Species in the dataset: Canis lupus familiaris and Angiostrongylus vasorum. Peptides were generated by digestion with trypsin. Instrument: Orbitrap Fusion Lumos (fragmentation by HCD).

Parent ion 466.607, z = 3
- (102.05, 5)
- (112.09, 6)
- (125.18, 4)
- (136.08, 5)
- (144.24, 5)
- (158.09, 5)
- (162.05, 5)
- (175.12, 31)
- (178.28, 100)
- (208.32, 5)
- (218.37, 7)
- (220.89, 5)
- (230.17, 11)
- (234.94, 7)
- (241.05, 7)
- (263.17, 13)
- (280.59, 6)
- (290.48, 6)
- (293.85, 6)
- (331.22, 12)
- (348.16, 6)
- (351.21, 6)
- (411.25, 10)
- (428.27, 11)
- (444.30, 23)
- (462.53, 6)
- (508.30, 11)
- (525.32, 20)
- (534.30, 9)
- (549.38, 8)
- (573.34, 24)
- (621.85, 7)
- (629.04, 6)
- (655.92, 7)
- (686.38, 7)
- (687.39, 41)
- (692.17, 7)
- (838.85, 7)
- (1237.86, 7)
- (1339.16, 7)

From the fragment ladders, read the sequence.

Precursor record: m/z 466.607 | charge 3+ | neutral mass 1396.799 Da.

y ladder, read from the C-terminal end, beginning with water plus a proton (19.018):
y1 175.12: +156.10 = R
y3 428.27: +253.15 = a gap consistent with P + R
y4 525.32: +97.05 = P
Beyond the last y ion, up to the whole peptide (MH+): 872.49 = unidentified residues

The b-ion series, read from the N-terminus, with a start of 1.007 (one proton):
b1 331.22: +330.21 = T with the terminal +229.16
b2 444.30: +113.08 = L/I
b3 573.34: +129.04 = E
b4 687.39: +114.05 = N

The complement of y 525.32 lies 186.10 from b 687.39: a gap consistent with S + V

Sequence with mass gaps: [+229.1629]-TLEN<186.10>P<253.15>R. Read L as L or I.

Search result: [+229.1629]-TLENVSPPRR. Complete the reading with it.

- VS: calculated 186.100, observed 186.10
- PR: calculated 253.154, observed 253.15
Whole peptide: calculated 1396.799 Da, measured 1396.799.

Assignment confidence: firm
Explained peaks:
175.12: y(1) +R
428.27: y(3) +PR
525.32: y(4) +P
263.17: y(4)++
534.30: y(9)++
331.22: b(1) +[+229.1629]-T
444.30: b(2) +L
573.34: b(3) +E
687.39: b(4) +N
158.09: y(1)-NH3
411.25: y(3)-NH3
508.30: y(4)-NH3
351.21: int(PPR)
102.05: immonium E
112.09: immonium R-NH3
230.17: whole tag